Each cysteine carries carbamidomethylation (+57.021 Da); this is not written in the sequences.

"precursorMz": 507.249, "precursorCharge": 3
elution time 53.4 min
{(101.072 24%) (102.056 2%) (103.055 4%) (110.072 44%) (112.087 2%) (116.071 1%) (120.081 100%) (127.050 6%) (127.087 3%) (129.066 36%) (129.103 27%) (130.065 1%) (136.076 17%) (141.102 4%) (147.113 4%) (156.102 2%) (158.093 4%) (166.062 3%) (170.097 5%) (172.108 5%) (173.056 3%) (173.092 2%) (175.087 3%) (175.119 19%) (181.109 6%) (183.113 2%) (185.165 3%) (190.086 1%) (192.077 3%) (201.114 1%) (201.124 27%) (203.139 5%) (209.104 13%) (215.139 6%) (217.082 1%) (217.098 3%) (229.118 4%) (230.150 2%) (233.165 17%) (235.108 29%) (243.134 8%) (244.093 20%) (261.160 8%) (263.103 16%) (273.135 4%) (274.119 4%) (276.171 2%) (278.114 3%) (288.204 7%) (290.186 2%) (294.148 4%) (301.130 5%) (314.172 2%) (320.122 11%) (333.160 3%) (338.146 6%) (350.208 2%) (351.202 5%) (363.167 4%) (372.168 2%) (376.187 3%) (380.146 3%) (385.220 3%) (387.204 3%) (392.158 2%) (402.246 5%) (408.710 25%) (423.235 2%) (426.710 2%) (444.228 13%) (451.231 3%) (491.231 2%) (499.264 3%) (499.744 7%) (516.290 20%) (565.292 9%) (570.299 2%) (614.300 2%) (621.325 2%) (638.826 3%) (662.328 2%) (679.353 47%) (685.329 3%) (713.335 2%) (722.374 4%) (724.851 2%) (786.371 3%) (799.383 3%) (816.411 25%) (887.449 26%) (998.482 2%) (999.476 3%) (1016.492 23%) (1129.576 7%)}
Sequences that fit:
1. AGDFLEAHYNNLR (0.99)
Mods: none | Formula: C67H98N20O21 | Cleavages seen: 12 of 12 | Protein: Complement C3 (C3, A0A9L0RG95) | Protein positions: 1245-1257 | Species: Equus caballus
Explained peaks: 120.081 (imm(F)) | 679.353 (y5) | 110.072 (imm(H)) | 129.066 (b2) | 235.108 (internal-DF-CO) | 887.449 (y7) | 408.710 (y6^2+) | 816.411 (y6) | 101.072 (a2) | 1016.492 (y8) | 516.290 (y4) | 244.093 (b3) | 175.119 (y1) | 136.076 (imm(Y)) | 233.165 (internal-FL-CO) | 263.103 (internal-DF) | 209.104 (internal-AH) | 444.228 (y7^2+) | 320.122 (internal-GDF) | 565.292 (y9^2+) | 261.160 (internal-FL) | 243.134 (internal-LE) | 288.204 (y2) | 499.744 (y8-H2O^2+) | 1129.576 (y9) | 181.109 (internal-AH-CO) | 215.139 (internal-LE-CO) | 338.146 (internal-EAH) | 402.246 (y3) | 301.130 (internal-HY) | 158.093 (y1-NH3) | 273.135 (internal-HY-CO) | 799.383 (y6-NH3) | 638.826 (y10^2+) | 173.056 (internal-GD) | 376.187 (internal-DFL) | 499.264 (y4-NH3) | 385.220 (y3-NH3) | 278.114 (internal-YN) | 451.231 (internal-LEAH) | 998.482 (y8-H2O) | 662.328 (y5-NH3) | 102.056 (imm(E)) | 314.172 (internal-LEA) | 724.851 (y12^2+) | 392.158 (internal-YNN) | 112.087 (imm(R-NH3)) | 372.168 (internal-AHY)

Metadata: The biological source of the sample is Equus caballus. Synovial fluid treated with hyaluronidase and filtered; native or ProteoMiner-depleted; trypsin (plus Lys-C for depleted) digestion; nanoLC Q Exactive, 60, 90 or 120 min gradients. Digestion protease: trypsin. Spectra from Q Exactive.